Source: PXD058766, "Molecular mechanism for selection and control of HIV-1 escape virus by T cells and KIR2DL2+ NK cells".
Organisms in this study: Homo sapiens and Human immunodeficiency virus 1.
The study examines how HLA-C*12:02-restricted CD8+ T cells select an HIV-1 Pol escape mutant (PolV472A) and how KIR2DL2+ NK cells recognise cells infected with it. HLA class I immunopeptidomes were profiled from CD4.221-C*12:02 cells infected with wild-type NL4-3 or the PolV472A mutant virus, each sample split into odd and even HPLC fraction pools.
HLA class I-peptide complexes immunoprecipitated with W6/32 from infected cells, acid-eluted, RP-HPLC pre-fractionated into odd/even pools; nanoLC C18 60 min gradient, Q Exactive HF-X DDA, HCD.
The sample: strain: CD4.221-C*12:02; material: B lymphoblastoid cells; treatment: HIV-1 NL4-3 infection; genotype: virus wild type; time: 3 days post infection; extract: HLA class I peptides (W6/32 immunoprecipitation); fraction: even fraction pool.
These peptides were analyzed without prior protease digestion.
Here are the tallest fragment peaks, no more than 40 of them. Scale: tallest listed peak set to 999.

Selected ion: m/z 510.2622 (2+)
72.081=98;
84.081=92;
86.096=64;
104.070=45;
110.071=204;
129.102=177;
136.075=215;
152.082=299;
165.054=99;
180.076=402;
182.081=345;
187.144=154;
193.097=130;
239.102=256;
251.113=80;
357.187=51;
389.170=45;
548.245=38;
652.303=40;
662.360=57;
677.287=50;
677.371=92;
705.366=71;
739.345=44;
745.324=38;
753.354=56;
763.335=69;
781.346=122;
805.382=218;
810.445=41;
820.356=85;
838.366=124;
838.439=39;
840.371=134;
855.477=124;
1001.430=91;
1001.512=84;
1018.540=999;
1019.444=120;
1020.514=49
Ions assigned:
182.081	y1
805.382	y7
136.075	imm. Y
110.071	imm. H
187.144	a2
84.081	imm. K-NH3
86.096	imm. L/I
677.287	y6
810.445	a8
838.439	b8
548.245	y5
Candidate sequences: {"TLKEAGTHY": "99%"}
Modifications: none
Error: +1.5 ppm
Intensity explained: 26%
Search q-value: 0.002
Organism: Homo sapiens
Neutral mass: 1018.510 Da
Residues the ladder does not order: T1-L2, A5-H8